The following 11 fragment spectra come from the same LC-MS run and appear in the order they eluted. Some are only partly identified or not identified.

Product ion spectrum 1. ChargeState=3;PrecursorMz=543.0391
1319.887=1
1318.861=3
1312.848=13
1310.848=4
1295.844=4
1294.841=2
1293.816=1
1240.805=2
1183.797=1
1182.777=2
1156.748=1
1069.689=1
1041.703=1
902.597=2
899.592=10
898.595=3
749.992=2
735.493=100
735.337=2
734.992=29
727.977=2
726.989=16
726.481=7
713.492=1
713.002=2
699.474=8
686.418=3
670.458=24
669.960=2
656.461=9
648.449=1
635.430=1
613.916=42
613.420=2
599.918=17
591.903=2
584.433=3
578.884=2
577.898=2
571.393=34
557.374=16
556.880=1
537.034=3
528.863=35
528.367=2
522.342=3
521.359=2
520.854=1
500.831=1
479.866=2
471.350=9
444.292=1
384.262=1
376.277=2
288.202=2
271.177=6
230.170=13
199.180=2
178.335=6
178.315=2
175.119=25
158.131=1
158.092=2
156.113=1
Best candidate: [TMT6plex]-KLIK[TMT6plex]DGLIIR
How sure: moderate, 70%
Close rivals: K[TMT6plex]LIK[TMT6plex]DGLIIR - very low, 25%
The doubt is over which residue is modified.
Assigned peaks for the leading candidate: 613.92: b7++, 528.86: b5++, 571.39: y5, 175.12: y1, 670.46: b8++, 557.37: b6++, 230.17: whole tag, 471.35: b2, 271.18: y2-NH3, 686.42: y6, 584.43: b3, 537.03: prec-H2O+++, 522.34: y7++, 578.88: y8++, 158.09: y1-NH3, 288.20: y2, 384.26: y3-NH3, 635.43: y9++

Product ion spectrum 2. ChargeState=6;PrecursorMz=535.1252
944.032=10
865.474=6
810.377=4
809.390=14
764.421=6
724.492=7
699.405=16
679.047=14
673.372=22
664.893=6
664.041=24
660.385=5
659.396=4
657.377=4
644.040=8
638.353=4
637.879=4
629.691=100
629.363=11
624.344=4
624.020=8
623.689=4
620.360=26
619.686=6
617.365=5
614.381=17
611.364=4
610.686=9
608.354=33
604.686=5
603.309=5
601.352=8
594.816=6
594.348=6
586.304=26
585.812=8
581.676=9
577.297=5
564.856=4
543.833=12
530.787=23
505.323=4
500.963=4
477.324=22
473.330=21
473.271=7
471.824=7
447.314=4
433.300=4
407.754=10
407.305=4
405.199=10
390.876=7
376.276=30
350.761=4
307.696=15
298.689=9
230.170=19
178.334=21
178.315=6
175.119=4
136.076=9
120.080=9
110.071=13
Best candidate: [TMT6plex]-K[TMT6plex]LLEGEESRLESGMQN[Deamidated]MSIHTK[TMT6plex]
How sure: moderate, 80%
Close rivals: [TMT6plex]-K[TMT6plex]LLEGEESRLESGMQ[Deamidated]NMSIHTK[TMT6plex] - very low, 10%
The doubt is over which residue is modified.
Assigned peaks for the leading candidate: 629.69: b13+++, 376.28: y1, 586.30: y8-NH3++, 530.79: y7++, 477.32: y2, 673.37: b14+++, 230.17: whole tag, 614.38: y3, 307.70: y3++, 110.07: imm. H, 944.03: b13++, 407.75: y5++, 581.68: b11+++, 298.69: y3-H2O++, 610.69: b12+++, 585.81: y8-H2O++, 473.27: y6++, 471.82: b4++, 594.82: y8++, 350.76: b2++, 407.31: b3++, 564.86: b6++, 500.96: b9+++

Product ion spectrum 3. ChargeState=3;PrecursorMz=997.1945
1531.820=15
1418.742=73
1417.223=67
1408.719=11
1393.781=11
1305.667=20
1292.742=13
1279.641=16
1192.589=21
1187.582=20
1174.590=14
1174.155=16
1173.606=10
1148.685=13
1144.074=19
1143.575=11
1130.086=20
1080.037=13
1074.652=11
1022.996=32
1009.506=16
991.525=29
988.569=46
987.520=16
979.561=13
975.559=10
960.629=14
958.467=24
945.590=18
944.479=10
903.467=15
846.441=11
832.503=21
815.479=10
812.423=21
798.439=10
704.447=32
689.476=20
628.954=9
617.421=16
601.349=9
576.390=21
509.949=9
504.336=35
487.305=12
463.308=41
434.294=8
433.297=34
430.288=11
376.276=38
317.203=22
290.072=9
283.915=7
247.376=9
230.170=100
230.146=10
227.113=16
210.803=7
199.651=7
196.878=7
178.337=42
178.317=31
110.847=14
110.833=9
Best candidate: SRAEAESMYQIK[TMT6plex]YEELQSLAGK[TMT6plex]
How sure: high, 90%
Modifications: a TMT 6/10/11-plex tag on K12 and a TMT 6/10/11-plex tag on K22
Calculated mass: 2988.5632 Da
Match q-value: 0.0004
Residues the ladder does not order: S1-K12, Y13-E14
Assigned peaks: 230.17: whole tag, 376.28: y1, 504.34: y3, 433.30: y2, 1023.00: b15++, 704.45: y5, 991.53: prec-NH3+++, 958.47: b14++, 832.50: y6, 812.42: b12++, 1144.07: b17++ 13C, 945.59: y7, 617.42: y4, 227.11: b2-NH3, 487.31: y3-NH3, 1143.58: b17++, 1074.65: y8, 815.48: y6-NH3

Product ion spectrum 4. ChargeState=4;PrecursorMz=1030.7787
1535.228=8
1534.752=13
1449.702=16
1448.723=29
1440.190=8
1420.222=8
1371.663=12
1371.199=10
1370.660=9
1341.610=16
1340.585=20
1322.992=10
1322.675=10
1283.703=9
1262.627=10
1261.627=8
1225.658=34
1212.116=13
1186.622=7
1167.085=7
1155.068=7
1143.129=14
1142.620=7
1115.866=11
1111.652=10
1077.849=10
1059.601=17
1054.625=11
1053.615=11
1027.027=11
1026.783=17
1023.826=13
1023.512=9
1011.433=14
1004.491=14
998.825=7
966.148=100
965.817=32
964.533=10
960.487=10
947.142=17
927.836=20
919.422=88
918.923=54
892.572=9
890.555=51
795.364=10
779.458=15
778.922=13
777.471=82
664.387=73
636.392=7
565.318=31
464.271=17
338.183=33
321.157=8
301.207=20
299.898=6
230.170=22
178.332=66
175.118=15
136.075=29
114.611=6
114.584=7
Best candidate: [TMT6plex]-AYTVLLYGN[Deamidated]GPGYVLK[TMT6plex]DGARPDVTESESGSPEYR
How sure: high, 90%
Modifications: a TMT 6/10/11-plex tag on the N-terminus, deamidation on N9 and a TMT 6/10/11-plex tag on K16
Calculated mass: 4119.0843 Da
Residues the ladder does not order: G8-N9, G10-L15, K16-D17, G18-D22, V23-E25, S26-E27, S28-E32
Assigned peaks: 966.15: y25+++ 13C, 919.42: y17++ 13C, 777.47: b5, 664.39: b4, 918.92: y17++, 890.56: b6, 1225.66: b9, 338.18: y2, 965.82: y25+++, 565.32: b3, 136.08: imm. Y, 230.17: whole tag, 1340.59: y12, 301.21: b1, 464.27: b2, 175.12: y1, 1011.43: y9, 1054.63: b7 13C, 1053.62: b7, 795.36: y7, 321.16: y2-NH3, 636.39: a4, 1155.07: y19++

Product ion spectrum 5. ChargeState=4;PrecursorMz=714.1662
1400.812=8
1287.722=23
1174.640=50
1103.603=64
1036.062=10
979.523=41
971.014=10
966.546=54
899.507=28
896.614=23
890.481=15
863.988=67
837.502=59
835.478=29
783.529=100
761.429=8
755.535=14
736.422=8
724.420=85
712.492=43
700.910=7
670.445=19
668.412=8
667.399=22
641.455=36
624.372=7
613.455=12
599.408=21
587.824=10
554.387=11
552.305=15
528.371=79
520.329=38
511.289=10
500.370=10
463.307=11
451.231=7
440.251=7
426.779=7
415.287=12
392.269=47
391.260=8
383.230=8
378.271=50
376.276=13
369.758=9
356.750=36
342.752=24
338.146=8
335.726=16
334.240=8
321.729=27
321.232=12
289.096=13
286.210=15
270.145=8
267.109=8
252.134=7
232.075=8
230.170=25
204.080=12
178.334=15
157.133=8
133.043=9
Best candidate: K[TMT6plex]GLIAAIC[Carbamidomethyl]AGPTALLAHEIGFGSK[TMT6plex]
How sure: very high, 98%
Modifications: a TMT 6/10/11-plex tag on K1, carbamidomethylation on C8 and a TMT 6/10/11-plex tag on K24
Calculated mass: 2852.6352 Da
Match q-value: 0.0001
Residues the ladder does not order: K1-G2, P11-T12
Assigned peaks: 783.53: b6, 724.42: y5, 528.37: b3, 863.99: y15++, 1103.60: y8, 837.50: y6, 966.55: y7, 1174.64: y9, 392.27: b6++, 712.49: b5, 979.52: y17++, 520.33: y3, 356.75: b5++, 641.46: b4, 835.48: y14++, 899.51: y16++, 230.17: whole tag, 1287.72: y10, 896.61: b7, 667.40: y4, 552.31: y8++, 755.54: a6, 376.28: y1, 289.10: internal C[Carbamidomethyl]AG, 415.29: b2, 321.23: b4++, 204.08: internal C[Carbamidomethyl]A-CO, 463.31: y2, 587.82: y9++, 971.01: y17-NH3++, 1036.06: y18++, 133.04: imm. C(cam), 736.42: y12++, 1400.81: y11, 383.23: internal PTAL, 338.15: internal AHE, 232.08: internal C[Carbamidomethyl]A, 270.15: internal PTA, 267.11: internal HE, 252.13: internal PTA-H2O, 700.91: y11++, 451.23: internal LAHE

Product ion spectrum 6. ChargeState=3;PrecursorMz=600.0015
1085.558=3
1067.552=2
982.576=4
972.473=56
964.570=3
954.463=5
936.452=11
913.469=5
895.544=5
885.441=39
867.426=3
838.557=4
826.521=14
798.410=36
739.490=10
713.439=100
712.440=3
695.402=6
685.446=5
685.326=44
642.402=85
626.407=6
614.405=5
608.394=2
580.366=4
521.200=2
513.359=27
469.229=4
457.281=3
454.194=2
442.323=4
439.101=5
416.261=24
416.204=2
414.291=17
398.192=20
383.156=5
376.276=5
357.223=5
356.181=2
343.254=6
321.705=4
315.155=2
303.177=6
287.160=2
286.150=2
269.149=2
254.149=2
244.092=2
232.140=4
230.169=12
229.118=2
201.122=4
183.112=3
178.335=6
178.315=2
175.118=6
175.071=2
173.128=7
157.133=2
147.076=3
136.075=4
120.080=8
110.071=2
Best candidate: [TMT6plex]-LAVEALSSLD[Dehydrated]GDLAGR
How sure: low, 45%
Close rivals: [TMT6plex]-LAVEALSSLDGD[Dehydrated]LAGR - low, 45%
The doubt is over which residue is modified.
Assigned peaks for the leading candidate: 713.44: b5, 642.40: b4, 972.47: y10, 685.33: y7, 885.44: y9, 798.41: y8, 513.36: b3, 416.26: y4, 414.29: b2, 826.52: b6, 230.17: whole tag, 173.13: internal LS-CO, 303.18: y3, 343.25: b1, 175.12: y1, 895.54: b7-H2O, 383.16: internal LD[Dehydrated]GD, 685.45: a5, 614.41: a4, 954.46: y10-H2O, 232.14: y2, 201.12: internal LS, 982.58: b8-H2O, 1085.56: y11, 183.11: internal LS-H2O, 147.08: internal SS-CO, 867.43: y9-H2O, 229.12: internal VE, 286.15: y3-NH3, 1067.55: y11-H2O, 175.07: internal SS

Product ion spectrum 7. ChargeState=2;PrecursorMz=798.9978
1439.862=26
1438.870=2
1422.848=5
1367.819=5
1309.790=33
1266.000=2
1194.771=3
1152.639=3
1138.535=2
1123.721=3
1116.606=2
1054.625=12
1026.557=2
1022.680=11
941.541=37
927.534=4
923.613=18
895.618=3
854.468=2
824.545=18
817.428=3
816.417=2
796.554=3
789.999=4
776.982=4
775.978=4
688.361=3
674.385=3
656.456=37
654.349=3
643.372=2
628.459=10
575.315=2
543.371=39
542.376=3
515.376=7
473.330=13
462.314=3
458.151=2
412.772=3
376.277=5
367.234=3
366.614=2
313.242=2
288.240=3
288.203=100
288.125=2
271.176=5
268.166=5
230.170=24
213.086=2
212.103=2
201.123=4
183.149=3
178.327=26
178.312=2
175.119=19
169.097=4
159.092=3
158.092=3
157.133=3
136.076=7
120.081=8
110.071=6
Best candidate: [TMT6plex]-LK[Lactyl]LPAVVTADLR
How sure: moderate, 75%
Close rivals: none of these - very low, 25%
Assigned peaks: 288.20: y2, 543.37: b2, 941.54: y9, 656.46: b3, 1309.79: b10, 230.17: whole tag, 175.12: y1, 824.55: b5, 923.61: b6, 1054.63: y10, 1022.68: b7, 628.46: a3, 515.38: a2, 268.17: internal PAV, 271.18: y2-NH3, 790.00: prec-H2O++, 201.12: internal VT, 169.10: internal PA, 158.09: y1-NH3, 462.31: b6++, 674.39: y6, 1123.72: b8, 796.55: a5, 895.62: a6, 1194.77: b9, 367.23: internal PAVV, 575.32: y5

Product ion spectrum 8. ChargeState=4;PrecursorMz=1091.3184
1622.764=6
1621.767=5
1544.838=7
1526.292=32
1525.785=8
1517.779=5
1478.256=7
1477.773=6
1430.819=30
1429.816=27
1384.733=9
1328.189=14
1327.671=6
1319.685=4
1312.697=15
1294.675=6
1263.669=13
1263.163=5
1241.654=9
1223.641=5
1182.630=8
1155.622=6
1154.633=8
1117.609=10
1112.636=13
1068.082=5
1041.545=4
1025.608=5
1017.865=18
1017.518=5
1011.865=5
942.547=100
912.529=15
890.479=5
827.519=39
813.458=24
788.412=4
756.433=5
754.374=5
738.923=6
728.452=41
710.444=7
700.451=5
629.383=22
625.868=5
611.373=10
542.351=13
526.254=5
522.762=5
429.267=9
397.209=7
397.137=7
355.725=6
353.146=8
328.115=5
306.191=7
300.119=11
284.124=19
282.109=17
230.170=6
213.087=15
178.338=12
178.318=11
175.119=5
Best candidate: [TMT6plex]-AQLSVVDPDSAPGEIEYEVQRAPHN[Deamidated]GFLSLVGGGLGPVTR
How sure: high, 85%
Close rivals: none of these - very low, 15%
Modifications: a TMT 6/10/11-plex tag on the N-terminus and deamidation on N25
Calculated mass: 4361.2495 Da
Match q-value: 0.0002
Residues the ladder does not order: A1-Q2, P8-D9, P12-I15, Y17-H24, G26-L28, G33-T39
Assigned peaks: 942.55: b7, 728.45: b5, 827.52: b6, 1430.82: y15 13C, 1429.82: y15, 813.46: y9, 629.38: b4, 284.12: internal PGE, 282.11: internal PDS-H2O, 1312.70: b11, 912.53: y10, 213.09: internal DP, 1112.64: y12, 1263.67: y24++ 13C, 542.35: b3, 300.12: internal PDS, 611.37: b4-H2O, 429.27: b2, 1241.65: b10, 1154.63: b9, 1525.79: y29++, 397.21: internal PGEI, 1544.84: y16, 710.44: b5-H2O, 1294.68: b11-H2O, 230.17: whole tag, 1327.67: y25++, 1025.61: y11, 328.12: internal DPD, 1263.16: y24++, 526.25: internal PGEIE, 700.45: a5, 756.43: y8, 1223.64: b10-H2O, 1017.52: y29+++, 175.12: y1

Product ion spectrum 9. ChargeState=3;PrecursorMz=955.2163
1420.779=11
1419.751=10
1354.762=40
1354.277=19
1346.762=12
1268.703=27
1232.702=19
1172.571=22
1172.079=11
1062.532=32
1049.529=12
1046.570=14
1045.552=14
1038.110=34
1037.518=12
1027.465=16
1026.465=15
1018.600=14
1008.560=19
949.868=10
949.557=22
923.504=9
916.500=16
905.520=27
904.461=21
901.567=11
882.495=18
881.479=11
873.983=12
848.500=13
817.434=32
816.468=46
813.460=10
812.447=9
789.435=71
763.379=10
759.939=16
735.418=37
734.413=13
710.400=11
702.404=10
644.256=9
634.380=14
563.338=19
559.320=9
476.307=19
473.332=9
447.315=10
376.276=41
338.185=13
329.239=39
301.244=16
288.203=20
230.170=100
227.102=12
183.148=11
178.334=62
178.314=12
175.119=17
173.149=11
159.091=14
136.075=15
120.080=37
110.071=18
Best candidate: [TMT6plex]-VFSATLGLVDIVK[TMT6plex]GTN[Deamidated]SYYK[TMT6plex]
How sure: very high, 99%
Modifications: a TMT 6/10/11-plex tag on the N-terminus, a TMT 6/10/11-plex tag on K13, deamidation on N16 and a TMT 6/10/11-plex tag on K20
Calculated mass: 2862.6351 Da
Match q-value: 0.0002
Residues the ladder does not order: G14-T15
Assigned peaks: 230.17: whole tag, 789.44: y4, 816.47: y10++, 376.28: y1, 329.24: b1, 735.42: b5, 120.08: imm. F, 1038.11: b16++, 1062.53: y7, 905.52: b7, 949.56: prec-NH3+++, 904.46: y5, 1232.70: b10, 476.31: b2, 563.34: b3, 1008.56: y14++, 301.24: a1, 759.94: y9++, 136.08: imm. Y, 1018.60: b8, 634.38: b4, 848.50: b6, 873.98: y11++, 901.57: b13++, 710.40: y8++, 702.40: y3, 923.50: y12++

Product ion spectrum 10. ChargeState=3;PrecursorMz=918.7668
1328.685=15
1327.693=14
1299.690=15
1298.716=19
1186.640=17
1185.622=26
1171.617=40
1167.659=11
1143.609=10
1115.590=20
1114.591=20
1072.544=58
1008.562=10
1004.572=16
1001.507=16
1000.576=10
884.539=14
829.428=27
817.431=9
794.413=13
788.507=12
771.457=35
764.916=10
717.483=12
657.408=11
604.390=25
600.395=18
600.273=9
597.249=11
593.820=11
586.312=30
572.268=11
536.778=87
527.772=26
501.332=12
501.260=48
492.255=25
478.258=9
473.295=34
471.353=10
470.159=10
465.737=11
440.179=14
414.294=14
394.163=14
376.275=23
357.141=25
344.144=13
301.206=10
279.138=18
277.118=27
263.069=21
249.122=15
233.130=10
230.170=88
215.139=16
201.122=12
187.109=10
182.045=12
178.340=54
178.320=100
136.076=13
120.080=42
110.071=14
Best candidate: DK[TMT6plex]PSGDTAAVFEEGGDVDDLLDM[Oxidation]I
How sure: high, 90%
Modifications: a TMT 6/10/11-plex tag on K2 and oxidation on M23
Calculated mass: 2753.2792 Da
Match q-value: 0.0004
Residues the ladder does not order: D1-K2, P3-D6, F11-L21, M23-I24
Assigned peaks: 230.17: whole tag, 536.78: b9++, 1072.54: b9, 501.26: b8++, 120.08: imm. F, 1171.62: b10, 473.30: b2, 586.31: b10++, 829.43: b6, 527.77: b9-H2O++, 357.14: internal PSGD, 492.26: b8-H2O++, 279.14: y2, 215.14: y2-CH4SO, 1001.51: b8, 394.16: y3, 344.14: internal DDL, 465.74: b7++

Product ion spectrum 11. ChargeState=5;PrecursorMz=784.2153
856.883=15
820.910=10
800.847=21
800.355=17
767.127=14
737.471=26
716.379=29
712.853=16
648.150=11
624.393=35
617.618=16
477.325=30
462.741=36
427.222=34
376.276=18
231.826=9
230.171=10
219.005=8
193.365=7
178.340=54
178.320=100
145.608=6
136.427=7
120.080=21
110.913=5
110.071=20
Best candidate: [TMT6plex]-Q[Deamidated]QTQHAVEGDC[Carbamidomethyl]DIHVLK[TMT6plex]QDGQFSVLFTK[TMT6plex]
How sure: very low, 35%
Close rivals: [TMT6plex]-QQTQ[Deamidated]HAVEGDC[Carbamidomethyl]DIHVLK[TMT6plex]QDGQFSVLFTK[TMT6plex] - very low, 25%; [TMT6plex]-QQ[Deamidated]TQHAVEGDC[Carbamidomethyl]DIHVLK[TMT6plex]QDGQFSVLFTK[TMT6plex] - very low, 25%
The doubt is over which residue is modified.
Assigned peaks for the leading candidate: 462.74: b6++, 624.39: y3, 427.22: b5++, 477.33: y2, 716.38: b4, 737.47: y4, 120.08: imm. F, 110.07: imm. H, 376.28: y1, 800.36: b12++, 856.88: b13++, 230.17: whole tag

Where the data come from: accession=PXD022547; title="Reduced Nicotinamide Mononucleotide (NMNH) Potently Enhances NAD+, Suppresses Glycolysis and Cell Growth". Sample origin: Homo sapiens. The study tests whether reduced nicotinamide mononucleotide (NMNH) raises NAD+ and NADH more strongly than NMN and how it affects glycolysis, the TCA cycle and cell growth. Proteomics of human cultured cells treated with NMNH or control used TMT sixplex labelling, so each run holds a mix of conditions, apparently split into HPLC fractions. Sample conditions: material: cultured cells. Protein digestion was performed with trypsin. Spectra from Orbitrap Fusion Lumos, fragmentation method HCD.